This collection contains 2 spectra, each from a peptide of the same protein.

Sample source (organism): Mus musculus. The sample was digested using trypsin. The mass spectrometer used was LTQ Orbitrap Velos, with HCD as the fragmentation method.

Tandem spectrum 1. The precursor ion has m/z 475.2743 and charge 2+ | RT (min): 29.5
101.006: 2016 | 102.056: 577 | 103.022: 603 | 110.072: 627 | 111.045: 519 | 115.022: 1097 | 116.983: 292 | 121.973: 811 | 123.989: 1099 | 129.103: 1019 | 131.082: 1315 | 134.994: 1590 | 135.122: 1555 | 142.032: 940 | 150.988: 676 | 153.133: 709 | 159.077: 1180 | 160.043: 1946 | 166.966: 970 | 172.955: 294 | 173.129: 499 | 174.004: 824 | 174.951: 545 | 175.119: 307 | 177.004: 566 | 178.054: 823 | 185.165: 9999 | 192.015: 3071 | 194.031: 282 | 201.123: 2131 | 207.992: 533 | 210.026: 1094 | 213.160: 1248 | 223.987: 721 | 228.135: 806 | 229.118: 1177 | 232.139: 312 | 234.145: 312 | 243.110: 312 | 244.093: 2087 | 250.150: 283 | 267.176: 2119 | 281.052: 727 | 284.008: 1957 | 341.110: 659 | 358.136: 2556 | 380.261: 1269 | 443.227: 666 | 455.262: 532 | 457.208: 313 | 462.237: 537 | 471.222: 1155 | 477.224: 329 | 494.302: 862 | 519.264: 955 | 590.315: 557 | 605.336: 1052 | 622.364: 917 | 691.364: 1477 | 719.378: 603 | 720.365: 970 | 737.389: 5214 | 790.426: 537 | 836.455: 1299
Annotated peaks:
135.122 → y(1)-H2O
153.133 → y(1)
185.165 → a(2)
213.160 → b(2)
250.150 → y(2)-NH3
267.176 → y(2)
358.136 → int DQN
380.261 → y(3)
457.208 → int VDQN
471.222 → int DQNL
494.302 → y(4)
605.336 → y(5)-NH3
622.364 → y(5)
719.378 → y(6)-H2O
720.365 → y(6)-NH3
737.389 → y(6)
836.455 → y(7)
Plausible peptides:
#1 LVDQNLNK[+6.0201] (0.99)

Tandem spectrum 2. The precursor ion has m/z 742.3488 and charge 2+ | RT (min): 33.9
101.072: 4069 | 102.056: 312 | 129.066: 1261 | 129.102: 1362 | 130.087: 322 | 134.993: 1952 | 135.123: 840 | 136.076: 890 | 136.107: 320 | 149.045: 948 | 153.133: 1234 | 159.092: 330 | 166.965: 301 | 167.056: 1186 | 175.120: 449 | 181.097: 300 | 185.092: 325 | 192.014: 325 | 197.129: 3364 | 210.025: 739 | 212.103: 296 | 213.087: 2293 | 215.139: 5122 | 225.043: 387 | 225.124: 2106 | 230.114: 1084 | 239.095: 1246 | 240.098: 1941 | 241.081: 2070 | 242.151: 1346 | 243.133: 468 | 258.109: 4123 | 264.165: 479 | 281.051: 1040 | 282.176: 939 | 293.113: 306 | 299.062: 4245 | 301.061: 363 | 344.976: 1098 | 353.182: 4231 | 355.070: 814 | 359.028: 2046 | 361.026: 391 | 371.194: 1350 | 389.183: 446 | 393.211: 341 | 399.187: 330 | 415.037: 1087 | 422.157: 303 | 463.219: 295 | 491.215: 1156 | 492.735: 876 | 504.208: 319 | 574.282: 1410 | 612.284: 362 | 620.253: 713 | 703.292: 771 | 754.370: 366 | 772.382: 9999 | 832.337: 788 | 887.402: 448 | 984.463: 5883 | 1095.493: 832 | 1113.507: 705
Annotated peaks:
101.072 → immonium Q
102.056 → a(1)
135.123 → y(1)-H2O
136.076 → immonium Y
136.107 → y(1)-NH3
153.133 → y(1)
185.092 → int PD-CO
213.087 → int PD
215.139 → a(2)
225.124 → b(2)-H2O
230.114 → int QE-CO
240.098 → int QE-H2O
242.151 → int IQ
243.133 → b(2)
258.109 → int QE
264.165 → y(2)-H2O
282.176 → y(2)
293.113 → int YE
353.182 → b(3)-H2O
371.194 → b(3)
393.211 → y(3)-H2O
422.157 → int YEE
491.215 → int PTYE
492.735 → y(8)++
574.282 → y(4)
612.284 → y(10)-H2O++
620.253 → int PTYEE
703.292 → int PDPTYE
754.370 → y(6)-H2O
772.382 → y(6)
887.402 → y(7)
984.463 → y(8)
1095.493 → y(9)-H2O
1113.507 → y(9)
Plausible peptides:
#1 EIQEPDPTYEEK[+6.0201] (0.99)

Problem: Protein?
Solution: SWI/SNF-related matrix-associated actin-dependent regulator of chromatin subfamily A member 5 (Smarca5, Q91ZW3).

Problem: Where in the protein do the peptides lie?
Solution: EIQEPDPTYEEK (71-82), LVDQNLNK (636-643).

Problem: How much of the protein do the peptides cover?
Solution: 2% coverage, from 20 of 1051 residues.